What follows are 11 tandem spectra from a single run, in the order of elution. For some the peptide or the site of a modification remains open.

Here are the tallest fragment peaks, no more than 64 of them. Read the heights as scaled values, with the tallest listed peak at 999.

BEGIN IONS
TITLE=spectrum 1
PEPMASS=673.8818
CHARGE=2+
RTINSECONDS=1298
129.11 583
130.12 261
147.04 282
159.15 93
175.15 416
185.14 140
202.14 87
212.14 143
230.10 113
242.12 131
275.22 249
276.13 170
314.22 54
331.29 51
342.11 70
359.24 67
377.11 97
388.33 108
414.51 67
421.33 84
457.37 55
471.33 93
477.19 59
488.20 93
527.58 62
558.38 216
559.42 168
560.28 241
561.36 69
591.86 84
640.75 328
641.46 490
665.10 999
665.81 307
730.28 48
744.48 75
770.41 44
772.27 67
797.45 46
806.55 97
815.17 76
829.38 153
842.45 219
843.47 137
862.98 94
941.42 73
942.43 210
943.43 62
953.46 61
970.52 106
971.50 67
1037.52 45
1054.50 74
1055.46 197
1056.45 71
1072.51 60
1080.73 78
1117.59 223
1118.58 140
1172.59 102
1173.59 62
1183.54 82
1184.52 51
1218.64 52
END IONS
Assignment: QTFQFHGILKK
Reliability: firm
Elemental formula: C64H99N17O15
Calculated mass: 1345.7507 Da
Observed mass: 1345.749 Da
Labelled peaks: 665.10 (prec-H2O^2+), 129.11 (y1-H2O), 665.81 (prec-NH3^2+), 147.04 (y1), 275.22 (y2), 1117.59 (y9), 842.45 (y7), 558.38 (y5), 942.43 (b8-NH3), 1055.46 (b9-NH3), 829.38 (b7-NH3), 212.14 (b2-H2O), 1118.58 (y9 M+1), 843.47 (y7 M+1), 230.10 (b2), 388.33 (y3), 970.52 (y8), 377.11 (b3), 488.20 (b4-NH3), 202.14 (a2), 1183.54 (b10-NH3), 1054.50 (b9-H2O), 941.42 (b8-H2O), 1056.45 (b9-NH3 M+1), 971.50 (y8 M+1), 359.24 (b3-H2O), 772.27 (b6-NH3), 943.43 (b8-NH3 M+1), 953.46 (y8-NH3), 1072.51 (b9), 477.19 (a4), 1218.64 (y10), 1184.52 (b10-NH3 M+1)

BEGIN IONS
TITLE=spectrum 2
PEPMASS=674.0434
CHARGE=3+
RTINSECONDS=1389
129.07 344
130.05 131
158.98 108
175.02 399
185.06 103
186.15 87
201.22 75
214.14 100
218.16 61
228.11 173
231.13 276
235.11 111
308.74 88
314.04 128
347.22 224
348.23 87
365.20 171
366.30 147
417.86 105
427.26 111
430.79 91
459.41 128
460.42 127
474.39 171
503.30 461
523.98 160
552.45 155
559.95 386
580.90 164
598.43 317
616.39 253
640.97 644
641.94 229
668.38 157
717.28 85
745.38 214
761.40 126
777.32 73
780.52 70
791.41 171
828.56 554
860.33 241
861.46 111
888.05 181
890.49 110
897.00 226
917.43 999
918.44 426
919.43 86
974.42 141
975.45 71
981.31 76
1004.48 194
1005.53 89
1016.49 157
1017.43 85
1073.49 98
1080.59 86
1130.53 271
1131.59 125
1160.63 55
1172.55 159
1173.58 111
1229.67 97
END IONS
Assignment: not identified
Observed mass: 2019.108 Da

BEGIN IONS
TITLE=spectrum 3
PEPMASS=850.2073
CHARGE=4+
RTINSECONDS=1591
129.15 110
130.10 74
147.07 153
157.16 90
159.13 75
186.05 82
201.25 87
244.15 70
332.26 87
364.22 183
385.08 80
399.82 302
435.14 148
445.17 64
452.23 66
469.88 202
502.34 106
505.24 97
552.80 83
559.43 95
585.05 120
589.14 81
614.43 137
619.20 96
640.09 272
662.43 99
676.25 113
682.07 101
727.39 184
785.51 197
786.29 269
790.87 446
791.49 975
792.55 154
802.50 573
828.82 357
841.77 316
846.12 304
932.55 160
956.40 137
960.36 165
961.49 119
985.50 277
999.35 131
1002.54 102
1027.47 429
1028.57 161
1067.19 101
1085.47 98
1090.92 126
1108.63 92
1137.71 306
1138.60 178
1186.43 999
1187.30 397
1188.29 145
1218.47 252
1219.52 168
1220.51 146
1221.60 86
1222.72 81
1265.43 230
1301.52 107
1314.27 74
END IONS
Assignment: RGAESILAASAPPQHQERPGAVAIGSVRGQTTGK
Reliability: good
Elemental formula: C143H241N49O47
Calculated mass: 3396.7974 Da
Protein's organism: Mus musculus
Observed mass: 3396.800 Da
Labelled peaks: 1186.43 (y23^2+), 791.49 (y23^3+), 1027.47 (b11 or b20^2+), 1137.71 (y22^2+), 399.82 (b8^2+), 1265.43 (y25^2+), 727.39 (b7), 364.22 (b7^2+), 147.07 (y1), 435.14 (b9^2+), 614.43 (b6), 956.40 (b10 or y19^2+), 999.35 (b19^2+ or a11), 129.15 (a1 or y1-H2O), 1085.47 (y11-H2O), 186.05 (a2 or y2-H2O)

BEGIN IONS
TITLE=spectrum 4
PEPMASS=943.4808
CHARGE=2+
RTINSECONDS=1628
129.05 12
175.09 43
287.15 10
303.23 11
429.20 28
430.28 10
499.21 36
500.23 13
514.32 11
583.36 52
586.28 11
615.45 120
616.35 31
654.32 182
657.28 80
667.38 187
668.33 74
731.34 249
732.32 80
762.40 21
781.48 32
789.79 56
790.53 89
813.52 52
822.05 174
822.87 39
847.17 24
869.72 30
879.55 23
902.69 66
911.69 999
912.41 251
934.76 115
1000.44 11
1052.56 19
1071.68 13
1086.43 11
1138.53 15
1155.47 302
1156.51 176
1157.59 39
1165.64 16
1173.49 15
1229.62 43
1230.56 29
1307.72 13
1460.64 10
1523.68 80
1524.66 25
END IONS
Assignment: KDQGIDLRNDPLAM[+15.9949]QR
Reliability: good
Elemental formula: C77H132N26O27S
Calculated mass: 1884.9476 Da
Observed mass: 1884.947 Da
Labelled peaks: 1155.47 (b10), 731.34 (y6), 1156.51 (b10 M+1), 822.05 (y14^2+), 615.45 (y10^2+), 934.76 (prec-H2O^2+), 657.28 (b6), 732.32 (y6 M+1), 175.09 (y1), 1229.62 (y10), 1230.56 (y10 M+1), 429.20 (b4), 879.55 (y15^2+), 1138.53 (b10-NH3), 303.23 (y2), 430.28 (b4 M+1)

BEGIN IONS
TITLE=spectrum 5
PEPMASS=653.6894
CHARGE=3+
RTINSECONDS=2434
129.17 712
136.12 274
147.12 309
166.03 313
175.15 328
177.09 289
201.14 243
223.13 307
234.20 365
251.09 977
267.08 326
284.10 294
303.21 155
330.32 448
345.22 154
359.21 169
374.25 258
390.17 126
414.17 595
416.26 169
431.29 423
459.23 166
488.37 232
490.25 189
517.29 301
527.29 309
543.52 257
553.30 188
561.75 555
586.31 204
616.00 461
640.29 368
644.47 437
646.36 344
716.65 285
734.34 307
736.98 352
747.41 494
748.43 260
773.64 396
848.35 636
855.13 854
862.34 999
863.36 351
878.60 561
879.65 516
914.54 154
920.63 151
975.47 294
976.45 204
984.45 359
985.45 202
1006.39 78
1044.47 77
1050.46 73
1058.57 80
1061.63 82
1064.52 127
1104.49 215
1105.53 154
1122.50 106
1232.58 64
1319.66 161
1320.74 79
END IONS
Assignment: LHYLLSQELDTETIRK
Reliability: firm
Elemental formula: C87H143N23O28
Calculated mass: 1958.0473 Da
Observed mass: 1958.046 Da
Labelled peaks: 862.34 (y7), 251.09 (b2), 855.13 (y14^2+), 414.17 (b3), 747.41 (y6), 773.64 (y13^2+), 640.29 (b5), 984.45 (b8), 863.36 (y7 M+1), 646.36 (y5), 527.29 (b4), 147.12 (y1), 223.13 (a2), 517.29 (y4), 975.47 (y8), 716.65 (y12^2+), 136.12 (imm(Y)), 748.43 (y6 M+1), 374.25 (y6^2+), 488.37 (y8^2+), 1104.49 (y9), 976.45 (y8 M+1), 985.45 (b8 M+1), 553.30 (y9^2+), 416.26 (y3), 1319.66 (y11), 303.21 (y2), 914.54 (y15-H2O^2+), 1105.53 (y9 M+1), 1320.74 (y11 M+1), 1232.58 (y10)

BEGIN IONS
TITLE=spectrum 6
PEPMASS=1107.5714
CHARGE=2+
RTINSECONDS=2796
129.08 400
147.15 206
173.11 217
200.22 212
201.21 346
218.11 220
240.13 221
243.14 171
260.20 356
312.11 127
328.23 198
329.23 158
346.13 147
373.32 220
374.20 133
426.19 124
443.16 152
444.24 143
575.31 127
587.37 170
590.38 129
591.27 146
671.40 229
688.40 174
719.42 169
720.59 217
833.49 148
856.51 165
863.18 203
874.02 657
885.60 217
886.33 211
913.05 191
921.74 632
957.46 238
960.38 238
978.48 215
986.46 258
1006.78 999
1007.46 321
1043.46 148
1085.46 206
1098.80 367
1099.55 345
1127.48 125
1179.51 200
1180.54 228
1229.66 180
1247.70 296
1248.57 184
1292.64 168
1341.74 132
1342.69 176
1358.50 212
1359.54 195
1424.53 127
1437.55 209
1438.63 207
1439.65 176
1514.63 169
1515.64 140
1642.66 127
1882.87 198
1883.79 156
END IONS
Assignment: SDNPSITRDVSGEGVQQALLK
Reliability: firm
Elemental formula: C92H156N28O35
Calculated mass: 2213.1288 Da
Observed mass: 2213.128 Da
Labelled peaks: 1006.78 (y19^2+), 921.74 (b18^2+), 129.08 (y1-H2O), 1098.80 (prec-H2O^2+), 260.20 (y2), 1099.55 (prec-NH3^2+), 986.46 (b9), 373.32 (y3), 1358.50 (b13), 1085.46 (b10), 147.15 (y1), 1359.54 (b13 M+1), 1229.66 (b12), 243.14 (y2-NH3), 1514.63 (b15), 856.51 (y8), 1515.64 (b15 M+1), 1642.66 (b16), 426.19 (y4-H2O)

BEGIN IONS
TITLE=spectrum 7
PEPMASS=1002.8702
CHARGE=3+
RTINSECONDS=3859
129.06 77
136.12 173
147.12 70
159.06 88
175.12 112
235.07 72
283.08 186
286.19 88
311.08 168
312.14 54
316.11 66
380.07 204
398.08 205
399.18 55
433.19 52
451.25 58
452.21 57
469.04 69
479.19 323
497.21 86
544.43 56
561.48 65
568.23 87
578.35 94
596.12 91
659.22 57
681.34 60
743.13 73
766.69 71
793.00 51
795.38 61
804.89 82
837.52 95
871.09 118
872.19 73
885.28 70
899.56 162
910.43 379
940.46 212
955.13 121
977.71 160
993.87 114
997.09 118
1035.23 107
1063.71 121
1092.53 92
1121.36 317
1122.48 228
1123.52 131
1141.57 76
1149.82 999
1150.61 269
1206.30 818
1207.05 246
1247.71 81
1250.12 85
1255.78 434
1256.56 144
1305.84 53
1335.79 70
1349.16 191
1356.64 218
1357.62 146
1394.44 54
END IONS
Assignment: YFSVVIGGDDVQNKKPHPDPLLLVAER
Reliability: firm
Elemental formula: C137H216N36O40
Calculated mass: 3005.5975 Da
Observed mass: 3005.589 Da
Labelled peaks: 1149.82 (y21^2+), 1206.30 (y22^2+), 1255.78 (y23^2+), 910.43 (y8), 479.19 (b4-H2O), 1121.36 (y20^2+), 1356.64 (y12), 398.08 (b3), 380.07 (b3-H2O), 1349.16 (y25^2+), 283.08 (a2), 311.08 (b2), 899.56 (y25^3+), 977.71 (y17^2+), 1357.62 (y12 M+1), 997.09 (prec-H2O^3+), 175.12 (y1), 1035.23 (y18^2+), 837.52 (y23^3+), 1092.53 (y19^2+), 596.12 (b5), 568.23 (a5), 497.21 (b4), 743.13 (y13^2+), 766.69 (y21^3+), 681.34 (a6), 399.18 (b3 M+1), 1394.44 (b13)

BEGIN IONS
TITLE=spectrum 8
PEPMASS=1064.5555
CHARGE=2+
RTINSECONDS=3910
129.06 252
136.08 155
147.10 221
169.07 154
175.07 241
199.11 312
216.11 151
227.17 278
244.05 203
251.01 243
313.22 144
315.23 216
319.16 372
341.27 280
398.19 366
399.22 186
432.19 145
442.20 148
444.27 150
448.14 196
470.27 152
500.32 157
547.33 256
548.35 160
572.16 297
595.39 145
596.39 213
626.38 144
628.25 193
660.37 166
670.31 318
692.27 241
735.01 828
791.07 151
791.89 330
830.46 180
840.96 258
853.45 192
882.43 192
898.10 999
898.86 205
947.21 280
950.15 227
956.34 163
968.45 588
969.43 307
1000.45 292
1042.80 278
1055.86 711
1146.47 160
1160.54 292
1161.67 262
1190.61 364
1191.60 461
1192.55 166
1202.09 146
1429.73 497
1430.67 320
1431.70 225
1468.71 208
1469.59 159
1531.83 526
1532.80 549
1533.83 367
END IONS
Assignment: AFDHRLIDQATAEIVETAK
Reliability: firm
Elemental formula: C93H150N26O31
Calculated mass: 2127.0960 Da
Observed mass: 2127.096 Da
Labelled peaks: 898.10 (y16^2+), 735.01 (b13^2+), 1055.86 (prec-H2O^2+), 968.45 (b8), 319.16 (y3), 670.31 (b12^2+), 969.43 (b8 M+1), 1160.54 (y11), 1161.67 (y11 M+1), 840.96 (b15^2+), 547.33 (y5), 129.06 (y1-H2O), 147.10 (y1), 1468.71 (b13), 448.14 (y4), 853.45 (b7), 660.37 (y6), 1469.59 (b13 M+1)

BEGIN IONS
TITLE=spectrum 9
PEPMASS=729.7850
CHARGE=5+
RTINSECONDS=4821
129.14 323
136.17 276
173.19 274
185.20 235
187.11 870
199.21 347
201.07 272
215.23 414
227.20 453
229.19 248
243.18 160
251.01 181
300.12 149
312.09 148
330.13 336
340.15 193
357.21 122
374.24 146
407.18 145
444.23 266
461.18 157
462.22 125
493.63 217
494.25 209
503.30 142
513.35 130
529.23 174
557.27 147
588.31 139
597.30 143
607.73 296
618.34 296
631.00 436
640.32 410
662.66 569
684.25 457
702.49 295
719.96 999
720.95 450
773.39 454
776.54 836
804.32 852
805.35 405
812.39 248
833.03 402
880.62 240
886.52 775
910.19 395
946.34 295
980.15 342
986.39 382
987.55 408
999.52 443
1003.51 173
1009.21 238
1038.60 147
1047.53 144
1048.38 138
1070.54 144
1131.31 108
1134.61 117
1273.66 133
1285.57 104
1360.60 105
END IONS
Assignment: TLDYQSPLTTTRYTLPELLDNSQQLIHEARK
Reliability: firm
Elemental formula: C160H258N44O53
Calculated mass: 3643.8846 Da
Observed mass: 3643.889 Da
Labelled peaks: 719.96 (y12^2+), 187.11 (a2), 776.54 (y13^2+), 631.00 (y16^3+), 215.23 (b2), 640.32 (y5), 833.03 (y14^2+), 910.19 (y23^3+), 980.15 (y25^3+), 330.13 (b3), 129.14 (y1-H2O), 946.34 (y16^2+), 702.49 (y18^3+), 136.17 (imm(Y)), 1009.21 (y26^3+), 312.09 (b3-H2O), 1038.60 (b18-H2O^2+), 374.24 (y3), 1047.53 (b18^2+), 503.30 (y4), 357.21 (y3-NH3), 1134.61 (y19^2+), 1360.60 (b12-NH3)

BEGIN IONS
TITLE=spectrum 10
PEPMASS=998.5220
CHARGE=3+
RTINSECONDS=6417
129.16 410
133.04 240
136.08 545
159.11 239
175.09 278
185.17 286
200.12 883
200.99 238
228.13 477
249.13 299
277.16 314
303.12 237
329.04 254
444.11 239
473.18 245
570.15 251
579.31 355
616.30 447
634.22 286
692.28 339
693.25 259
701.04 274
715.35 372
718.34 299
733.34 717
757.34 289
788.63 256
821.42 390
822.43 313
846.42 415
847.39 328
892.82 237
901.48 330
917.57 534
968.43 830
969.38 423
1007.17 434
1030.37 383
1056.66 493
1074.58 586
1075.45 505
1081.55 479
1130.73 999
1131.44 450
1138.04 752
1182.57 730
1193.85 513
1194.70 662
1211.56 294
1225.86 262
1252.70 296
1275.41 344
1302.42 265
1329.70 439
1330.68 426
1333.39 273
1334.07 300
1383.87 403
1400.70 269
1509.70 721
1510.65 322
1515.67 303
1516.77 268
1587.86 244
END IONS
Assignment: LYNDKVIAGFAGGTADAFTLFELFERK
Reliability: firm
Elemental formula: C140H209N33O40
Calculated mass: 2992.5335 Da
Observed mass: 2992.544 Da
Labelled peaks: 968.43 (y7), 1182.57 (y9), 733.34 (b6), 1074.58 (y20^2+), 136.08 (imm(Y)), 917.57 (b8), 1081.55 (y8), 1131.44 (y21^2+), 616.30 (b5-H2O), 1329.70 (y10), 1330.68 (y10 M+1), 969.38 (y7 M+1), 846.42 (b7), 821.42 (y6), 715.35 (b6-H2O), 579.31 (y4), 692.28 (y5), 901.48 (y16^2+), 277.16 (b2), 1515.67 (y12), 249.13 (a2), 634.22 (b5), 701.04 (y11^2+), 1400.70 (y11), 1516.77 (y12 M+1), 1302.42 (y24^2+), 788.63 (b16-H2O^2+), 303.12 (y2)

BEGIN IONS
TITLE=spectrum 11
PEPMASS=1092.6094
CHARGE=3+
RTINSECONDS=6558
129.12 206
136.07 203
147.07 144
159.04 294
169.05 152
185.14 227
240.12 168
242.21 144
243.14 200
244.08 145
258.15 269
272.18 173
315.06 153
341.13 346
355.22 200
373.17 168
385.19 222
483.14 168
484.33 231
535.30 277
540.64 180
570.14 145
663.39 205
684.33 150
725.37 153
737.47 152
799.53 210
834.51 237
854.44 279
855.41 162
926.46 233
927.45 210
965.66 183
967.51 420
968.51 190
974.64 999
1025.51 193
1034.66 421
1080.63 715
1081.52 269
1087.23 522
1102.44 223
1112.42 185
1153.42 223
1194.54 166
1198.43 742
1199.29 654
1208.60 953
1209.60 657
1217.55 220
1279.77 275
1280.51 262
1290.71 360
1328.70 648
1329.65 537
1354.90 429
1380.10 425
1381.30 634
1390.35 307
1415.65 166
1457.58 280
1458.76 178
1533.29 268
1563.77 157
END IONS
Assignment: RLNEVIELLQPAWQKEPDLNLLQFLQK
Reliability: good
Elemental formula: C151H243N39O42
Calculated mass: 3274.8078 Da
Observed mass: 3274.806 Da
Labelled peaks: 974.64 (b16^2+), 1208.60 (b10), 1080.63 (b9 or b18^2+), 1209.60 (b10 M+1), 1328.70 (y11), 1329.65 (y11 M+1), 1034.66 (y17^2+), 967.51 (b8), 159.04 (imm(W)), 854.44 (b7), 535.30 (y4), 258.15 (y2-NH3), 484.33 (b8^2+), 663.39 (y5), 136.07 (b2^2+), 1025.51 (y17-H2O^2+), 968.51 (b8 M+1), 965.66 (b16-H2O^2+), 1194.54 (b20^2+), 855.41 (b7 M+1), 725.37 (b6), 242.21 (a2), 147.07 (y1)

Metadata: For digestion, trypsin was used. Peptides were fragmented with HCD and the spectra were recorded on Orbitrap Fusion. Expect fragment mass errors of up to 0.5 m/z.